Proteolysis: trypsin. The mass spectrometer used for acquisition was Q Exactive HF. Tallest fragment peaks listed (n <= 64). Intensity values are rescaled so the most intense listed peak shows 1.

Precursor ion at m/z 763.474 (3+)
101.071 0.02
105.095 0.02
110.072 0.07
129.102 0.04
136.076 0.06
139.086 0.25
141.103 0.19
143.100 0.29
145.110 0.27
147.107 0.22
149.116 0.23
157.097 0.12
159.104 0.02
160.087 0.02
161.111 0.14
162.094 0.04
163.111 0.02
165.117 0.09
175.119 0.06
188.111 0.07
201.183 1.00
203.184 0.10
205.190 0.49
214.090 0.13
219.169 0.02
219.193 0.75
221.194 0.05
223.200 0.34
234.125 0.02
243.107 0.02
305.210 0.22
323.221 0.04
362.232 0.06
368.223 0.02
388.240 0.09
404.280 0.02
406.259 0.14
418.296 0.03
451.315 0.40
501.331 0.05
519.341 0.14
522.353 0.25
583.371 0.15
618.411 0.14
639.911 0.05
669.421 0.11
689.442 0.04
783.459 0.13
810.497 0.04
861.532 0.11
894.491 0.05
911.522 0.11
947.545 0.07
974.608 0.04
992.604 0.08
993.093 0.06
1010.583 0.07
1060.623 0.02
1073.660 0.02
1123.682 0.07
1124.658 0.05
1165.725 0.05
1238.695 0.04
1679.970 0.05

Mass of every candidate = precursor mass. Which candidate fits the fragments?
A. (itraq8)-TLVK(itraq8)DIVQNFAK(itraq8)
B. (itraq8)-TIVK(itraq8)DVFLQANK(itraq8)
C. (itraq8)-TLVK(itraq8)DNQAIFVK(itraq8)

A - (itraq8)-TLVK(itraq8)DIVQNFAK(itraq8). Matches among the b and y ions: 16 for A, 8 for B and 8 for C.

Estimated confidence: high
Peak annotations:
imm Q	101.07
whole tag	305.21
b1	406.26
y1	451.32
b2-H2O	501.33
b2	519.34
y2	522.35
b5^2+	583.37
b3	618.41
b6^2+	639.91
y3	669.42
b7^2+	689.44
y4	783.46
b9^2+	810.50
y5-NH3	894.49
y5	911.52
y6	1010.58
y7	1123.68
b5	1165.73
y8	1238.70